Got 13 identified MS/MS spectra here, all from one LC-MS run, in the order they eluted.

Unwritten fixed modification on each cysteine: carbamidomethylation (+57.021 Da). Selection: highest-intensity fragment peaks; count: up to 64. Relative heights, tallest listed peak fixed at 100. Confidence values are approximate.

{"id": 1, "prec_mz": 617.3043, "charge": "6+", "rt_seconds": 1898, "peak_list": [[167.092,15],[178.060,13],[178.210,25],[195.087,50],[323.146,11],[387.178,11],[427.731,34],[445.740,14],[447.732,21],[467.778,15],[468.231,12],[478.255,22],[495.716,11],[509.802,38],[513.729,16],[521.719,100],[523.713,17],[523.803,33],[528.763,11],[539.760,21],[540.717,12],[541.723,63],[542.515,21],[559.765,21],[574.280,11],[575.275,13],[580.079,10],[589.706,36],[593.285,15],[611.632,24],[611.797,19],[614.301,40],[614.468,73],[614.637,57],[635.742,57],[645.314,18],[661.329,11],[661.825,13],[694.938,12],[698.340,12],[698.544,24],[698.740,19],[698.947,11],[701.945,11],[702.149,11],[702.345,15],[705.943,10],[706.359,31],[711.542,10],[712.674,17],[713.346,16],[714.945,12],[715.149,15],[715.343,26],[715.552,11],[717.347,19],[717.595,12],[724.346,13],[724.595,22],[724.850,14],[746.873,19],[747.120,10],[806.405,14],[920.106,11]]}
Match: GHQQQHGLGHGHKFKLDDDLEHQGGHVLDHGHK [0.90]
Bonds covered: 11 of 32
Protein match: Cystatin kininogen-type domain-containing protein (KNG1, G7MK69)
Order taken from the database: G1-H2, Q4-G7, L8-K13, K15-D19, L20-E21, H22-Q23, G24-V27, H30-K33
Annotated peaks:
  167.092 a2
  195.087 b2
  323.146 b3
  387.178 b7²⁺
  468.231 b13³⁺
  478.255 y4
  528.763 y10²⁺
  575.275 y5-H2O
  593.285 y5
  614.301 precursor-H2O⁶⁺
  614.468 precursor-NH3⁶⁺
  614.637 precursor-NH3⁶⁺ M+1
  661.329 y12²⁺
  661.825 y12²⁺ M+1
  706.359 y6
  712.674 b19³⁺
  717.347 y19³⁺

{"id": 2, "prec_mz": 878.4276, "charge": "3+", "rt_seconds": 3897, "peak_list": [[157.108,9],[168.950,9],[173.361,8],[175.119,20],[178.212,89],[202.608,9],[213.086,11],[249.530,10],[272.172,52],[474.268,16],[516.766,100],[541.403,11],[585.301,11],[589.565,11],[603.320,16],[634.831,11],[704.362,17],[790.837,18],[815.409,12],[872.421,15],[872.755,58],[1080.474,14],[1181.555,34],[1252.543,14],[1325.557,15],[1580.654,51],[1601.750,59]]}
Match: RDQTIRFDHVITNMNNNYEPR [0.90]
Bonds covered: 6 of 20
Protein match: Complement C1q B chain (C1QB, G7MHG1)
Order taken from the database: R1-D8, T12-E19
Annotated peaks:
  157.108 y1-H2O
  175.119 y1
  272.172 y2
  516.766 b8²⁺
  585.301 b9²⁺
  634.831 b10²⁺
  872.421 precursor-H2O³⁺
  872.755 precursor-NH3³⁺
  1181.555 b19²⁺
  1252.543 y10
  1601.750 y13

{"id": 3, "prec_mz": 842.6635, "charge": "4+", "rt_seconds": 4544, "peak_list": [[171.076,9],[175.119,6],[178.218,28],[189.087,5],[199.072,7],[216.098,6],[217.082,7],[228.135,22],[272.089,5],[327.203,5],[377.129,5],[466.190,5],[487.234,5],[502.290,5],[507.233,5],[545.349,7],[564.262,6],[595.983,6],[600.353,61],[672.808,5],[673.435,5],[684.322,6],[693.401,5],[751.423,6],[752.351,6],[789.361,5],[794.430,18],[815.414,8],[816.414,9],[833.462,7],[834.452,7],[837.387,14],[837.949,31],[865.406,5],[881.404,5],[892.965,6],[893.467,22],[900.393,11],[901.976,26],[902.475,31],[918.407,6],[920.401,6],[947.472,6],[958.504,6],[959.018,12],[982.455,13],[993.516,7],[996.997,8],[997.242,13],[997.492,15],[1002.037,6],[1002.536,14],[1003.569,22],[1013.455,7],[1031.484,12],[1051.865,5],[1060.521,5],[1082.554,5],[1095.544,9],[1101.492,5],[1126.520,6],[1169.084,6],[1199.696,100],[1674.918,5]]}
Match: ESPCTKSQISSCSLQSSDSVPVGLCKGSLIR [0.99]
Bonds covered: 15 of 30
Order taken from the database: E1-S2, P3-Q8, S10-C12, S17-D18, S19-V20, P21-V22, G23-L24, G27-I30
Annotated peaks:
  175.119 y1
  189.087 a2
  199.072 b2-H2O
  216.098 int SQ
  217.082 b2
  377.129 int SSDS
  487.234 int PCTK
  502.290 y9²⁺
  507.233 b9-H2O²⁺
  545.349 y5
  600.353 y11²⁺
  673.435 y6
  693.401 y13²⁺
  794.430 y15²⁺
  833.462 y7
  837.949 y16²⁺
  892.965 y17-H2O²⁺
  893.467 y17-NH3²⁺
  900.393 b8-H2O
  901.976 y17²⁺
  902.475 y17²⁺ M+1
  918.407 b8
  958.504 y18²⁺
  993.516 y19-NH3²⁺
  1002.037 y19²⁺
  1002.536 y19²⁺ M+1
  1003.569 y9
  1031.484 b9
  1101.492 b10-NH3
  1169.084 y22²⁺
  1199.696 y11

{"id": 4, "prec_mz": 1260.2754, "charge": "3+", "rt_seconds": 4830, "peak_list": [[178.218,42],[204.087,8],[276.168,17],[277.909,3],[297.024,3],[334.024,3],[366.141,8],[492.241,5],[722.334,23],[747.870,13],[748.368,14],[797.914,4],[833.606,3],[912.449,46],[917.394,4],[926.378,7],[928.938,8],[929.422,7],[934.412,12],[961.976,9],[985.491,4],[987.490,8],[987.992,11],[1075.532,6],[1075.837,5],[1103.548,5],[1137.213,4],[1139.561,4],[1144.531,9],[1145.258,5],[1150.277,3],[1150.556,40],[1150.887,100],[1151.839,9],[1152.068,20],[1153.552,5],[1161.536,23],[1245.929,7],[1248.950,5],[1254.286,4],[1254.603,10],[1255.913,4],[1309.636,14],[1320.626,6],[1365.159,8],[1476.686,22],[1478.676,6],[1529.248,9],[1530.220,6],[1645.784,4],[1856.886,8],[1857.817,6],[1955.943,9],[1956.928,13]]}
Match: TLDPERLGQEGVQREDVPPADLSDQVPDTESETR [0.90]
Bonds covered: 10 of 33
Order taken from the database: T1-D3, P4-E10, G11-D16, P18-D21, L22-D24, Q25-V26, P27-D28, T29-E30, S31-E32, T33-R34
Annotated peaks:
  276.168 y2
  492.241 y4
  722.334 y6
  912.449 b16²⁺
  917.394 y8-NH3
  928.938 y17²⁺
  934.412 y8
  961.976 b17²⁺
  1139.561 b10
  1150.556 y31³⁺
  1150.887 y31³⁺ M+1
  1152.068 b21²⁺
  1161.536 y10
  1254.286 precursor-H2O³⁺
  1254.603 precursor-NH3³⁺
  1309.636 b24²⁺
  1320.626 y24²⁺
  1365.159 b25-NH3²⁺
  1476.686 y13
  1529.248 b28²⁺
  1955.943 y18

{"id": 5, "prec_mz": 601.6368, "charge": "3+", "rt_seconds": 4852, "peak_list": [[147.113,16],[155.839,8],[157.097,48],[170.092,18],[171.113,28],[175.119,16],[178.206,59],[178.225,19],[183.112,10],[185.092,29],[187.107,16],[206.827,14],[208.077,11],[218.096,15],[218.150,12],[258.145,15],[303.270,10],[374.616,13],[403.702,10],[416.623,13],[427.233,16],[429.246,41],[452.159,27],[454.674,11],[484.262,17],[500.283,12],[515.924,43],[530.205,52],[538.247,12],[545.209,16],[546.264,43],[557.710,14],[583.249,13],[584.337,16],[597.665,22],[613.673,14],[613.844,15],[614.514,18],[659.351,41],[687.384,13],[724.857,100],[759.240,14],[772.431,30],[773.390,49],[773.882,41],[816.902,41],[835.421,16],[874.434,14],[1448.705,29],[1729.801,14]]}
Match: AVSPPASNMLKMEWNK [0.90]
Bonds covered: 5 of 15
Order taken from the database: A1-V2, P5-L10, K11-N15
Annotated peaks:
  147.113 y1
  171.113 b2
  258.145 b3
  515.924 y13³⁺
  724.857 y12²⁺
  773.390 y13²⁺
  816.902 y14²⁺
  835.421 y6
  1448.705 y12

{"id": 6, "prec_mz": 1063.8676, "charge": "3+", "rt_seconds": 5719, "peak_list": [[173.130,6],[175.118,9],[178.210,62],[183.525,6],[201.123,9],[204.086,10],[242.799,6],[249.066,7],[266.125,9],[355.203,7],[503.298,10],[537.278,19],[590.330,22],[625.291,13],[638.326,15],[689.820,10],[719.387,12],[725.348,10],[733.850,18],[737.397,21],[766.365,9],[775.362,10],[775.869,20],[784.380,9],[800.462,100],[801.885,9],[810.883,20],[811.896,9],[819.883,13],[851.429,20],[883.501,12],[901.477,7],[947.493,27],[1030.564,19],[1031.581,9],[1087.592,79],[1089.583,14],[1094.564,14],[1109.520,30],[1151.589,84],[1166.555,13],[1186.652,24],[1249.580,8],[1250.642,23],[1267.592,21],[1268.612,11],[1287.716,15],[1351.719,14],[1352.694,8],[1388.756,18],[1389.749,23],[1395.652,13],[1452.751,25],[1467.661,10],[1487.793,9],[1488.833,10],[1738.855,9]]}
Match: HQGTITVNEEGTQATAVTTVGFM[Oxidation]PLSTQVR [0.99]
Bonds covered: 22 of 29
Protein match: Heparin cofactor 2 (SERPIND1, F6XIG8)
Order taken from the database: H1-Q2, G3-I5, P24-L25, T27-V29
Annotated peaks:
  173.130 int TV-CO
  175.118 y1
  201.123 int TV
  204.086 b4-NH3²⁺
  266.125 b2
  503.298 y4
  537.278 b5
  590.330 y5
  625.291 b12-H2O²⁺
  638.326 b6
  689.820 b13-NH3²⁺
  719.387 b7-H2O
  725.348 b14-NH3²⁺
  733.850 b14²⁺
  737.397 b7
  775.362 b15-H2O²⁺
  775.869 b15-NH3²⁺
  784.380 b15²⁺
  800.462 y7
  810.883 b16-H2O²⁺
  819.883 b16²⁺
  851.429 b8
  883.501 y8-CH4SO
  947.493 y8
  1030.564 y9-CH4SO
  1087.592 y10-CH4SO
  1094.564 y9
  1109.520 b10
  1151.589 y10
  1166.555 b11
  1186.652 y11-CH4SO
  1249.580 b12-H2O
  1250.642 y11
  1267.592 b12
  1351.719 y12
  1388.756 y13-CH4SO
  1389.749 y13-CH4SO M+1
  1395.652 b13
  1452.751 y13

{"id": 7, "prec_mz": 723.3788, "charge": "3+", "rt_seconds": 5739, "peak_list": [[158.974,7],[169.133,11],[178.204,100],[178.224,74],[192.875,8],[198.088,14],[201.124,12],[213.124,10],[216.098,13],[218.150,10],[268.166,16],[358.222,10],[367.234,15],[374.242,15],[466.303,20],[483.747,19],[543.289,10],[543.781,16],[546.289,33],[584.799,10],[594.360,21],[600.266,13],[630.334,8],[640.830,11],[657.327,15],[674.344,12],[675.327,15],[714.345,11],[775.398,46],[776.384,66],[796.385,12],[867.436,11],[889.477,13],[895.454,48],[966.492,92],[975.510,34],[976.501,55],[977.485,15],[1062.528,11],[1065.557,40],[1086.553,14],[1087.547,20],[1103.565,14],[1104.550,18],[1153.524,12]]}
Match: VPVAVQGEDAVQSLTQGDGVAK [0.98]
Bonds covered: 12 of 21
Order taken from the database: V1-A4, G7-D9, S13-L14, G17-D18, G19-V20, A21-K22
Annotated peaks:
  169.133 a2
  198.088 int QS-H2O
  201.124 y2-NH3
  216.098 int QS
  218.150 y2
  268.166 int PVA
  367.234 b4
  374.242 y4
  466.303 b5
  543.289 y11-H2O²⁺
  543.781 y11-NH3²⁺
  546.289 y6
  594.360 b6
  657.327 y7-NH3
  674.344 y7
  775.398 y8
  895.454 b9
  966.492 b10
  975.510 y10
  1065.557 b11
  1086.553 y11-NH3
  1103.565 y11

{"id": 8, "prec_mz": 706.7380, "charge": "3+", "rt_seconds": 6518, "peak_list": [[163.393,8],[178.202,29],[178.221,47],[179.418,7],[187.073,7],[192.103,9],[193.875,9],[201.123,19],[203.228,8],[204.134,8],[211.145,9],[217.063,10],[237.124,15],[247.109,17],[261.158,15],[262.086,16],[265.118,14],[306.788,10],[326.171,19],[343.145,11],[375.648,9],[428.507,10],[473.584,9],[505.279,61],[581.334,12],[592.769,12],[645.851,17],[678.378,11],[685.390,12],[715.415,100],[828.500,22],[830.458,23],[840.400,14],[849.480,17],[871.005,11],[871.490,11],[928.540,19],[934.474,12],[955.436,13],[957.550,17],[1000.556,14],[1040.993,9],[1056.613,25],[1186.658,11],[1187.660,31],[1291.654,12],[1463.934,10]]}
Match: YTLNKNSLKVEIPLPFGGK [0.99]
Bonds covered: 9 of 18
Order taken from the database: Y1-T2, N4-K9, P13-L14, P15-F16, G18-K19
Annotated peaks:
  201.123 int SL
  204.134 y2
  211.145 int IP
  237.124 a2
  247.109 b2-H2O
  261.158 y3
  265.118 b2
  505.279 y5
  581.334 b10²⁺
  645.851 b11²⁺
  715.415 y7
  828.500 y8
  871.005 y16²⁺
  957.550 y9
  1056.613 y10

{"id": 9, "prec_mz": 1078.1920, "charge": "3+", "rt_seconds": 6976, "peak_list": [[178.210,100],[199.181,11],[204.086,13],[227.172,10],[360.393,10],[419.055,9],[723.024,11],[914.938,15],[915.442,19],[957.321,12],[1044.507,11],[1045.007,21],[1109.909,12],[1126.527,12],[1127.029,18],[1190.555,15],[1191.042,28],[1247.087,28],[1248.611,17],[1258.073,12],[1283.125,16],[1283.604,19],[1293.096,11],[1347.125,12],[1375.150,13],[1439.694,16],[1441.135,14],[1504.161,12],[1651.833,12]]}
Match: LLQEGQALEYVCPSGFYPYPVQTRTCR [0.90]
Bonds covered: 7 of 26
Order taken from the database: G5-A7, E9-Y10, V11-C12, P13-R27
Annotated peaks:
  199.181 a2
  227.172 b2
  914.938 y15²⁺
  915.442 y15²⁺ M+1
  1044.507 y17²⁺
  1045.007 y17²⁺ M+1
  1190.555 y19²⁺
  1247.087 y20²⁺
  1375.150 y23²⁺
  1439.694 y24²⁺

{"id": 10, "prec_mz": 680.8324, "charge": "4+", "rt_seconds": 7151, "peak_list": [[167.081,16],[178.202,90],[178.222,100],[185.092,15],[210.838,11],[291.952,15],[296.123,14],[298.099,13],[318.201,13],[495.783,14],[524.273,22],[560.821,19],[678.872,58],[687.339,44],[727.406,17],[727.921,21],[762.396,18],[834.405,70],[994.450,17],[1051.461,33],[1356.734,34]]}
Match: VKLVFQHFDLEPSEGCFYDYVK [0.90]
Bonds covered: 7 of 21
Order taken from the database: V1-E11, S13-E14, D19-K22
Annotated peaks:
  167.081 int PS-H2O
  185.092 int PS
  524.273 y4
  678.872 b11²⁺
  687.339 y5
  727.406 b12²⁺
  762.396 b13-NH3²⁺
  834.405 y6
  994.450 y7
  1051.461 y8
  1356.734 b11

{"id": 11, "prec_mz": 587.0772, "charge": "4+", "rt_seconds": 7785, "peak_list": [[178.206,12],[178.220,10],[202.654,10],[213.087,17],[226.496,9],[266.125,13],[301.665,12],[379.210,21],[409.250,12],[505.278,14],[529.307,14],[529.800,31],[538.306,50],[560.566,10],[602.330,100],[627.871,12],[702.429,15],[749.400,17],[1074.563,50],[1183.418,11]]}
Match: QHLPLIKMNPVPDLFPPNFK [0.90]
Bonds covered: 8 of 19
Order taken from the database: Q1-H2, P4-I6, K7-N9, P10-V11, P12-L14, P17-K20
Annotated peaks:
  213.087 int PD
  266.125 b2
  301.665 y5²⁺
  379.210 b3
  505.278 y4
  529.307 b9-H2O²⁺
  529.800 b9-NH3²⁺
  538.306 b9²⁺
  602.330 y5
  702.429 b6
  749.400 y6
  1074.563 y9

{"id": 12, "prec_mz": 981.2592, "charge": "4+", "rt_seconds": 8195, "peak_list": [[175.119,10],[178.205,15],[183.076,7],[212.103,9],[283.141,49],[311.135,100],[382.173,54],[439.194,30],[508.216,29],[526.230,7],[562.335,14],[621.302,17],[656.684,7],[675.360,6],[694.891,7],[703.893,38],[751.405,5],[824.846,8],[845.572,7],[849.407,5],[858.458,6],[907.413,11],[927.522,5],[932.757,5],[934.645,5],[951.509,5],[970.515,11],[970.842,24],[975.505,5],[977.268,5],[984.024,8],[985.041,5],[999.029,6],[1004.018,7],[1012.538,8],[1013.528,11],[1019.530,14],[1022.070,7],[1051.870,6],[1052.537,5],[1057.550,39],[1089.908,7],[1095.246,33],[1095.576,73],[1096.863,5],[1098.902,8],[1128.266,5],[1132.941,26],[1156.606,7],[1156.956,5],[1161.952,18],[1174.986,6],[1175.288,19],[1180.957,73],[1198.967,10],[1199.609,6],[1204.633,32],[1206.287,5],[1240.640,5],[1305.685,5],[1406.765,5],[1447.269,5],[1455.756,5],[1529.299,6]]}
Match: [Gln->pyro-Glu]-QAGAAGSLLNFGSGVLSSGQLGPPGPPDAPDRAALHPFRR [0.90]
Bonds covered: 16 of 39
Protein match: Inter-alpha-trypsin inhibitor heavy chain 4 (ITIH4, F7GAF7)
Order taken from the database: Q1-A2, G3-A4, S13-L21, P23-G25, P26-D28, A29-D31, R32-R39
Annotated peaks:
  175.119 y1
  183.076 b2
  212.103 a3
  283.141 a4
  311.135 b4
  382.173 b5
  439.194 b6
  508.216 b7-H2O
  526.230 b7
  562.335 y9²⁺
  621.302 b8-H2O
  675.360 y19³⁺
  694.891 y12-H2O²⁺
  703.893 y12²⁺
  849.407 b10-NH3
  858.458 y15²⁺
  951.509 y28³⁺
  970.515 y29³⁺
  970.842 y29³⁺ M+1
  975.505 y18-NH3²⁺
  984.024 y18²⁺
  1004.018 y19-NH3²⁺
  1012.538 y19²⁺
  1019.530 y30³⁺
  1057.550 y31³⁺
  1095.246 y32³⁺
  1095.576 y32³⁺ M+1
  1132.941 y33³⁺
  1161.952 y34³⁺
  1180.957 y35³⁺
  1204.633 y36³⁺
  1406.765 y12

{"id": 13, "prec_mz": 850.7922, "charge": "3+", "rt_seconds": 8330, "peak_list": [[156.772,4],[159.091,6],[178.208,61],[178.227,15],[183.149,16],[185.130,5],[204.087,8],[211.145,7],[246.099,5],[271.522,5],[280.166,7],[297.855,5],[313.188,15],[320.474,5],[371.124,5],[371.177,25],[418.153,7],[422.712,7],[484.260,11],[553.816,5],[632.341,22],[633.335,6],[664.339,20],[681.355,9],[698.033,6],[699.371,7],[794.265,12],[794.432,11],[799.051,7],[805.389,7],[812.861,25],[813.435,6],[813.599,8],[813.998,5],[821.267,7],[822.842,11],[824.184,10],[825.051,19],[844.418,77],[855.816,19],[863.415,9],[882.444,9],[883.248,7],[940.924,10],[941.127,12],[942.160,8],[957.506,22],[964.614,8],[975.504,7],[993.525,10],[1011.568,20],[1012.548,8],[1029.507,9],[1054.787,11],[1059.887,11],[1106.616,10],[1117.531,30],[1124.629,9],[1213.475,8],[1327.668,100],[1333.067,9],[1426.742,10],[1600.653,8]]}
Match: LAQPATLSQTIVPICLPDSGLAER [0.90]
Bonds covered: 8 of 23
Order taken from the database: L1-A2, P4-I11, P13-I14, P17-D18, S19-R24
Annotated peaks:
  185.130 b2
  313.188 b3
  371.177 int PIC
  422.712 y8²⁺
  484.260 int PICL
  632.341 y6
  664.339 y12²⁺
  844.418 y8
  957.506 y9
  993.525 b10-H2O
  1106.616 b11-H2O
  1117.531 y10
  1124.629 b11
  1327.668 y12
  1426.742 y13

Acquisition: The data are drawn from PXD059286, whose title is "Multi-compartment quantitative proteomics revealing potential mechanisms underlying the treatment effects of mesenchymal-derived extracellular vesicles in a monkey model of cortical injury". This sample is of Macaca mulatta origin. Sample conditions: material: depleted plasma; health: cortical injury of primary motor cortex; time: 14 days after injury (before second infusion). Cleavage enzyme: trypsin. Instrument: Orbitrap Fusion Lumos; fragmentation: HCD.